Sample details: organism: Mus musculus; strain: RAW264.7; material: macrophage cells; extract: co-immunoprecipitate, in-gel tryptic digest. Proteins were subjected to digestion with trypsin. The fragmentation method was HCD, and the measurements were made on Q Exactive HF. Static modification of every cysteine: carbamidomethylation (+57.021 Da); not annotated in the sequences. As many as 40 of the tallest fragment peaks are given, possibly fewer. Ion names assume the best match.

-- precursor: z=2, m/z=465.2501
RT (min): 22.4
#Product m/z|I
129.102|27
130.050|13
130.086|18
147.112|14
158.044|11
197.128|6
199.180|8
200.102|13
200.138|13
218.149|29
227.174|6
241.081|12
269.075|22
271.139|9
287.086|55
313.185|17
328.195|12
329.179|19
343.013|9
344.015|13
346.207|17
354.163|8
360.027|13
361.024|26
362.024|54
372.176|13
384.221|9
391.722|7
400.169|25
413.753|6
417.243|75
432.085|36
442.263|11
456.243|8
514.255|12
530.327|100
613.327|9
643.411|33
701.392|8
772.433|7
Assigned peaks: y1 = 147.112; y2 = 218.149; y3 = 346.207; y4 = 417.243; y5 = 530.327; y6 = 643.411; b1 = 158.044; b2 = 287.086; b3 = 400.169; y1-H2O = 129.102; y1-NH3 = 130.086; y2-H2O = 200.138; y3-H2O = 328.195; y3-NH3 = 329.179; b2-H2O = 269.075; a1 = 130.050; a3 = 372.176; prec-H2O 2+ = 456.243; internal-IL-CO = 199.180; internal-AQ = 200.102; internal-IL = 227.174; internal-AQA = 271.139; internal-LAQ = 313.185; internal-LAQA = 384.221
Best hit: (+27.99)-EEILAQAK
Est. probability: 90%
Mods: formylation on the N-terminus; Molecular formula: C40H68N10O15; Monoisotopic mass: 928.4866 Da; Precursor mass error: -1.0 ppm; Bonds covered: 7 of 7; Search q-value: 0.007; Observed mass: 928.486 Da; Stretches of unproven order: none